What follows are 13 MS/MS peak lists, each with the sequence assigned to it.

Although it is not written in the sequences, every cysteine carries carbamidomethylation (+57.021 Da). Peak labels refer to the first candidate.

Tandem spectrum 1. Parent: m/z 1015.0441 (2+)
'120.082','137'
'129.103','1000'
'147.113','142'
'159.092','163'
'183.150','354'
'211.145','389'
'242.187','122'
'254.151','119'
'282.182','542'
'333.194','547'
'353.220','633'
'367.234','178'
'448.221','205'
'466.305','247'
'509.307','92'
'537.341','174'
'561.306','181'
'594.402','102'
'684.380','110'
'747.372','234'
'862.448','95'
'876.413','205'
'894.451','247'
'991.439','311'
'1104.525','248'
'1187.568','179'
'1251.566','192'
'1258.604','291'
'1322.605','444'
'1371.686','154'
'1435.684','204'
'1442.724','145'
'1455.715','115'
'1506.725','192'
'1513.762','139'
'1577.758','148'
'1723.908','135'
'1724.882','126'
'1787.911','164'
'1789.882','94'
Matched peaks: y1-H2O at 129.103, y1 at 147.113, immonium W at 159.092, int PL-CO at 183.150, int PL at 211.145, b2 at 242.187, int PLA at 282.182, y2 at 333.194, int PLAA at 353.220, y3 at 448.221, int PLAAL at 466.305, int PLAALA at 537.341, y4 at 561.306, b6 at 594.402, y6 at 747.372, y16-CH4SO 2+ at 862.448, y7 at 876.413, y16 2+ at 894.451, y8 at 991.439, y9 at 1104.525, y10-CH4SO at 1187.568, y10 at 1251.566, y11-CH4SO at 1258.604, y11 at 1322.605, y12-CH4SO at 1371.686, y12 at 1435.684, y13-CH4SO at 1442.724, y13 at 1506.725, y14-CH4SO at 1513.762, y14 at 1577.758, y16-CH4SO at 1723.908, y16 at 1787.911
Assignment: IKPLAALAM(ox)IDEGELDWK
Estimated confidence: 99%
Also possible: none close

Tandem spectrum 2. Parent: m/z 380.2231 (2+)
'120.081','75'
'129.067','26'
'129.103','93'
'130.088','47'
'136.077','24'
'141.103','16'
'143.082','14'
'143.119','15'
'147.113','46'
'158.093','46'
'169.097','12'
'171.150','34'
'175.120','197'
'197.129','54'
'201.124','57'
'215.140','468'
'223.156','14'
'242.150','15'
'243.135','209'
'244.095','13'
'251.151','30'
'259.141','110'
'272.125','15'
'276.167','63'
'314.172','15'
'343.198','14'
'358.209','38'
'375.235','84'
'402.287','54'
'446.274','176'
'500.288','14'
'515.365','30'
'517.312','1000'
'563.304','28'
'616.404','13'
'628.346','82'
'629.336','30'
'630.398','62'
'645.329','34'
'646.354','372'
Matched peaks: int AA at 143.082, y1-NH3 at 158.093, y1 at 175.120, int VT at 201.124, a2 at 215.140, int AAV at 242.150, b2 at 243.135, y2-NH3 at 259.141, int EAA at 272.125, y2 at 276.167, b3 at 314.172, int AAVT at 343.198, y3-NH3 at 358.209, y3 at 375.235, y4 at 446.274, y5-NH3 at 500.288, y5 at 517.312, y6-H2O at 628.346, y6 at 646.354
Assignment: LEAAVTR
Estimated confidence: 99%
Also possible: none close

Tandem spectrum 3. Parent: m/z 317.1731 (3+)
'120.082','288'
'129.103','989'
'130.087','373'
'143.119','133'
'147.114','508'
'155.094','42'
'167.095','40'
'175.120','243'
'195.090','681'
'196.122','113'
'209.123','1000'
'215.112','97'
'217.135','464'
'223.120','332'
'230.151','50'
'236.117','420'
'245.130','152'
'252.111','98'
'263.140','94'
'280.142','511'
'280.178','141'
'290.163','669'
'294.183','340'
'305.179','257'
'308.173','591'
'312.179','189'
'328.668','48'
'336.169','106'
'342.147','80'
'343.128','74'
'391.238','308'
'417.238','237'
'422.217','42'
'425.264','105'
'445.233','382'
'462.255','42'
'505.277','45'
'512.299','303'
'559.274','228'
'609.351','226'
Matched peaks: immonium F at 120.082, y1-H2O at 129.103, y1-NH3 at 130.087, y1 at 147.114, a2 at 167.095, b2 at 195.090, y3 2+ at 196.122, int PF-CO at 217.135, b4 2+ at 223.120, int PF at 245.130, int HN at 252.111, b5 2+ at 280.142, a3 at 280.178, b3-H2O at 290.163, y2 at 294.183, b3 at 308.173, b6 2+ at 328.668, y3 at 391.238, a4 at 417.238, int GLHN at 422.217, b4 at 445.233, y4 at 505.277, b5 at 559.274
Assignment: HGLHNPFK
Estimated confidence: 99%
Also possible: none close

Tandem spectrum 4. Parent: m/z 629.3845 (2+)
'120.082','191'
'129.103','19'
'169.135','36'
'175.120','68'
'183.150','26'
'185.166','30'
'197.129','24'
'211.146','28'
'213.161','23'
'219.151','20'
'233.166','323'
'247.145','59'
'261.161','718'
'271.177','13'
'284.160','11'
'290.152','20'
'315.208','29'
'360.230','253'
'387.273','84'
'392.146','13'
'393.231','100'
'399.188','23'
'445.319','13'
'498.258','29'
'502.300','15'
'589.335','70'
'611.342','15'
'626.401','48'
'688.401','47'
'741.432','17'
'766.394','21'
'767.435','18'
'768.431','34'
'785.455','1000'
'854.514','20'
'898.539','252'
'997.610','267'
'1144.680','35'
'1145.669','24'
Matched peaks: immonium F at 120.082, int PV-CO at 169.135, y1 at 175.120, int LP-CO at 183.150, int VL-CO at 185.166, int PV at 197.129, int LP at 211.146, int VL at 213.161, int FV-CO at 219.151, a2 at 233.166, int FV at 247.145, b2 at 261.161, y2-NH3 at 271.177, int PVS at 284.160, b3 at 360.230, y3 at 387.273, y7 2+ at 393.231, int PVSD at 399.188, int PVSDV at 498.258, y4 at 502.300, y5 at 589.335, int PVSDVI at 611.342, y6 at 688.401, y7-NH3 at 768.431, y7 at 785.455, y8 at 898.539, y9 at 997.610, y10 at 1144.680
Assignment: IFVLPVSDVIR
Estimated confidence: 99%
Also possible: none close

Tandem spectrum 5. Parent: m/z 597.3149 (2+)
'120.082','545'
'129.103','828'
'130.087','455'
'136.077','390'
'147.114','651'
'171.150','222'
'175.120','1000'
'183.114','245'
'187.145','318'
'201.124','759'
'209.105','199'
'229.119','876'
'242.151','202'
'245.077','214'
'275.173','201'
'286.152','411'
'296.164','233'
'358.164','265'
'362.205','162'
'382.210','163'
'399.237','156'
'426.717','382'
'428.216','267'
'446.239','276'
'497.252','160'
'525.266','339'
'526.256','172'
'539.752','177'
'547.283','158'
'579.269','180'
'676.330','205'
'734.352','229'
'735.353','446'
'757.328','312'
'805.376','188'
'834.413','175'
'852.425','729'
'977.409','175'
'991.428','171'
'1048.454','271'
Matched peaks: y1-H2O at 129.103, y1-NH3 at 130.087, y1 at 147.114, a2 at 201.124, b2 at 229.119, y8 2+ at 426.717, y8-H2O at 834.413, y8 at 852.425
Assignment: EVIPAEEHAAK
Estimated confidence: 90%
Also possible: none close

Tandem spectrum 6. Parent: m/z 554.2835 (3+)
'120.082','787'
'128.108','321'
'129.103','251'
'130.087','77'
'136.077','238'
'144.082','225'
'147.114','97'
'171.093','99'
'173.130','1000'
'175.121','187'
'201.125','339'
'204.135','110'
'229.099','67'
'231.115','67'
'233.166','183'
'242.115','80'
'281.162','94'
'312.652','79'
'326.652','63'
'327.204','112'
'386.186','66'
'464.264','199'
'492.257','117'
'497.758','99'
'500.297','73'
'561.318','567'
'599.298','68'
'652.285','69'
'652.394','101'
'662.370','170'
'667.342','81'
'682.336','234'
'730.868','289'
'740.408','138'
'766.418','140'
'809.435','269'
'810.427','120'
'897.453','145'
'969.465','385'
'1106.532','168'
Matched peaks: immonium F at 120.082, a2 at 173.130, y1 at 175.121, b2 at 201.125, int PSG at 242.115, y5 2+ at 281.162, y4 at 464.264, int PSGLH at 492.257, y5 at 561.318, b11 2+ at 599.298, y6 at 662.370, y12 2+ at 682.336, y13 2+ at 730.868, y7 at 809.435, y8 at 969.465, y9 at 1106.532
Assignment: VTPSGLHCFTPAAFR
Estimated confidence: 99%
Also possible: none close

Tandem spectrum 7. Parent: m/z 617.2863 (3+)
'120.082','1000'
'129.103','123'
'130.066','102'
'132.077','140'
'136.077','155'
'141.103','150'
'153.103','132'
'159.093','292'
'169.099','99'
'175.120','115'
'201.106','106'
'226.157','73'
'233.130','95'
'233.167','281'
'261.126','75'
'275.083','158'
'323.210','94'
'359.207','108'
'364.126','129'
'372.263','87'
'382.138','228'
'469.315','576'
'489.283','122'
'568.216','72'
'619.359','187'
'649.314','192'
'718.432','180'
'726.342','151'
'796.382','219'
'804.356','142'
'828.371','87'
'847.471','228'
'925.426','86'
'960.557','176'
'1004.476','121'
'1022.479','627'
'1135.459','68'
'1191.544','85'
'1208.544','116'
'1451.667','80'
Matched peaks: immonium F at 120.082, immonium W at 159.093, y1 at 175.120, a2 at 233.167, int EDH-H2O at 364.126, int EDH at 382.138, y4 at 489.283, int EDHW at 568.216, y5 at 649.314, y6 at 796.382, b6 at 828.371, b7 at 925.426, y8-H2O at 1004.476, y8 at 1022.479
Assignment: FLEDHWPEFCSNIR
Estimated confidence: 99%
Also possible: none close

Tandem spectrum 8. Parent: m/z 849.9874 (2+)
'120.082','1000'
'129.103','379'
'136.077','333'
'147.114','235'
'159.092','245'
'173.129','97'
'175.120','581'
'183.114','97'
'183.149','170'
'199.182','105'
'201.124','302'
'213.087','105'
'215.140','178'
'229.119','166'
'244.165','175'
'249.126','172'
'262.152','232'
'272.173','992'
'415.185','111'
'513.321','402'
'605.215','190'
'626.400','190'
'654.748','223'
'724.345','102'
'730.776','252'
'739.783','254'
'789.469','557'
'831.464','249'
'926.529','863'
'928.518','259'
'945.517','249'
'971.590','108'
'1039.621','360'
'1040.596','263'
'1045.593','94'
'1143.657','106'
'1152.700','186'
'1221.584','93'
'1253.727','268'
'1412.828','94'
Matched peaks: immonium Y at 136.077, y1 at 175.120, y5 at 513.321, y6 at 626.400, y7 at 789.469, y8 at 926.529, y9 at 1039.621, y10 at 1152.700, y11 at 1253.727
Assignment: SSLSATLLHYLPLAGR
Estimated confidence: 95%
Also possible: none close

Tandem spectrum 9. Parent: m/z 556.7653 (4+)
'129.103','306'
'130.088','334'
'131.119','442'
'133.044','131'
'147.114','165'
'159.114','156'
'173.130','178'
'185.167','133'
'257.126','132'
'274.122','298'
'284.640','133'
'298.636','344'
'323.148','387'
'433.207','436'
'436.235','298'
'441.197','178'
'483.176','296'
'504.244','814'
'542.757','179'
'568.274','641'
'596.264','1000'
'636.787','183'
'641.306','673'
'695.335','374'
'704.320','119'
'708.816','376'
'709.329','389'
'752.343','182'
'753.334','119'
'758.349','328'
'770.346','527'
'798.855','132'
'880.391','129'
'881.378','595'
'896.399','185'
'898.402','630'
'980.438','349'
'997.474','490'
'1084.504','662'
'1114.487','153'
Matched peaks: y1-H2O at 129.103, y1-NH3 at 130.088, immonium C(cam) at 133.044, y1 at 147.114, b2 at 274.122, b5 2+ at 298.636, int ANH at 323.148, y4 at 433.207, int ANHL at 436.235, b4-H2O at 441.197, int CANH at 483.176, y5 at 504.244, y10 2+ at 542.757, b5 at 596.264, y12 2+ at 636.787, y6 at 641.306, y20 3+ at 704.320, y14 2+ at 708.816, y7-H2O at 752.343, y15 2+ at 758.349, y7 at 770.346, y8-H2O at 880.391, y8-NH3 at 881.378, y8 at 898.402, y9-NH3 at 980.438, y9 at 997.474, y10 at 1084.504
Assignment: ICANHLVGSGMSVQEHAGNDK
Estimated confidence: 99%
Also possible: none close

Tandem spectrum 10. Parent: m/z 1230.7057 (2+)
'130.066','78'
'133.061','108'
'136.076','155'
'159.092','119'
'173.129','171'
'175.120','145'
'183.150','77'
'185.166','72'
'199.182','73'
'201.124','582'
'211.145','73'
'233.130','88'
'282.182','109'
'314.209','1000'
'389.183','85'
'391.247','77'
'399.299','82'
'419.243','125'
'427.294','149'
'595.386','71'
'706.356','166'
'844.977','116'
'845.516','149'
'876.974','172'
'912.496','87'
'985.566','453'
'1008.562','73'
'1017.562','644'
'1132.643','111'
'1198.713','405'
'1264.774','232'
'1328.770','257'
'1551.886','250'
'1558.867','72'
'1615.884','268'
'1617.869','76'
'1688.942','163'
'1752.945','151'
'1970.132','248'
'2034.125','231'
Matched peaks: a2 at 173.129, y1 at 175.120, int IP-CO at 183.150, b2 at 201.124, int IP at 211.145, int PIA at 282.182, b3 at 314.209, a4 at 399.299, int PIAH at 419.243, b4 at 427.294, y16-CH4SO 2+ at 844.977, y16 2+ at 876.974, y17 2+ at 912.496, y19-CH4SO 2+ at 985.566, y19-H2O 2+ at 1008.562, y19 2+ at 1017.562, b11 at 1132.643, precursor-CH4SO 2+ at 1198.713, y12-CH4SO at 1264.774, y12 at 1328.770, y15-CH4SO at 1551.886, y14 at 1558.867, y15 at 1615.884, y16-CH4SO at 1688.942, y16 at 1752.945, y19 at 2034.125
Assignment: TVLIPIAHGTEPLEAVAM(ox)ITVLR
Estimated confidence: 90%
Also possible: none close

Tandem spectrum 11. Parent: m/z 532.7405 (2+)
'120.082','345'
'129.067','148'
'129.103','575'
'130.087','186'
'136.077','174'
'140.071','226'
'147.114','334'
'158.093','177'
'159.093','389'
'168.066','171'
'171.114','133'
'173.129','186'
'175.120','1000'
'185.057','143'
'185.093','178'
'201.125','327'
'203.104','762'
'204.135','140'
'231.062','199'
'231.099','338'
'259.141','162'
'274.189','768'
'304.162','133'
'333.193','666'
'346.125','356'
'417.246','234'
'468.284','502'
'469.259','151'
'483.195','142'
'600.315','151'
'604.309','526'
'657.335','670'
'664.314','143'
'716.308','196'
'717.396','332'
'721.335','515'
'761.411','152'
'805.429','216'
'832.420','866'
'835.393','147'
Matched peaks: y1-NH3 at 158.093, y1 at 175.120, b2 at 231.062, y7-CH4SO at 657.335, y6 at 664.314, y7 at 721.335
Assignment: DDLGGM(ox)DVAR
Estimated confidence: 90%
Also possible: none close

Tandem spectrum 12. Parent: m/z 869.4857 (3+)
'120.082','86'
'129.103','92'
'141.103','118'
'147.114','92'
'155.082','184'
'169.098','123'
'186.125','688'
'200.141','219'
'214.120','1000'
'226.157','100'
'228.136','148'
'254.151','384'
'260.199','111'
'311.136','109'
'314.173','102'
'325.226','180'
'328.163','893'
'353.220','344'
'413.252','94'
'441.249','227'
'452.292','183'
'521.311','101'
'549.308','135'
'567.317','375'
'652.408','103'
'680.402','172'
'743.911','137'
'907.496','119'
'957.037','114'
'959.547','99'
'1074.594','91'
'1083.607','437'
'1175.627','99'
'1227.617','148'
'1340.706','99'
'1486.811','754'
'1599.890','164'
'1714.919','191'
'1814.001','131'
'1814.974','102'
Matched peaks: y1-H2O at 129.103, y1 at 147.114, int PG at 155.082, a2 at 186.125, int NL-CO at 200.141, b2 at 214.120, int NL at 228.136, int PGV at 254.151, y2 at 260.199, b3-NH3 at 311.136, int VVD at 314.173, b3 at 328.163, int PGVV at 353.220, a4 at 413.252, b4 at 441.249, int PGVVV at 452.292, int PGVVVD at 567.317, y13 2+ at 743.911, y16 2+ at 907.496, y17 2+ at 957.037, y8 at 959.547, y20-H2O 2+ at 1074.594, y20 2+ at 1083.607, y10 at 1175.627, y13 at 1486.811, y14 at 1599.890, y15 at 1714.919, y16 at 1814.001
Assignment: NVNLPGVVVDLPTLTDKDVEDILK
Estimated confidence: 99%
Also possible: none close

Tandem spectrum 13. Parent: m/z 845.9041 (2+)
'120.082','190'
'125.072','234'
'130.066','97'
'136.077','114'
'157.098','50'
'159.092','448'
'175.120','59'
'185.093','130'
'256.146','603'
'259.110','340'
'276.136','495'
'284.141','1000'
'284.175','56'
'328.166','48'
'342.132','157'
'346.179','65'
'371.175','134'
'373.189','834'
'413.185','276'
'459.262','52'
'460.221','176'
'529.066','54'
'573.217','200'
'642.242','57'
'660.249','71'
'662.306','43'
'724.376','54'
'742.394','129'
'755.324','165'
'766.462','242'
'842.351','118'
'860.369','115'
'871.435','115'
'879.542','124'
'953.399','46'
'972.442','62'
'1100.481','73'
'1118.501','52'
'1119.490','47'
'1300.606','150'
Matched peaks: immonium F at 120.082, immonium W at 159.092, y2 at 276.136, b3-H2O at 328.166, b3 at 346.179, int SPW at 371.175, y3 at 373.189, int PWE at 413.185, b4 at 459.262, y4 at 460.221, int PWEC at 573.217, int PWECS at 660.249, b6 at 742.394, b7 at 871.435, b9-H2O at 1100.481, b9 at 1118.501, b11-H2O at 1300.606
Assignment: FPTLPWECSISPWA
Estimated confidence: 99%
Also possible: none close

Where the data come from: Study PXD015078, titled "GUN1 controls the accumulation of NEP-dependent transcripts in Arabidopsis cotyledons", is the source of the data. The sample was sourced from Arabidopsis thaliana. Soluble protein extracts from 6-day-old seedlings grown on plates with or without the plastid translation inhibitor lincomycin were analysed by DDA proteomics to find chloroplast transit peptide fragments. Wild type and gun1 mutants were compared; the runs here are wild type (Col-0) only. Soluble proteins from ground 6 DAS seedlings in HEPES buffer, short SDS-PAGE, in-gel trypsin digestion; nanoLC on a 40 cm C18 column, 60 min gradient, Q Exactive HF DDA (top 30). Digestion protease: trypsin.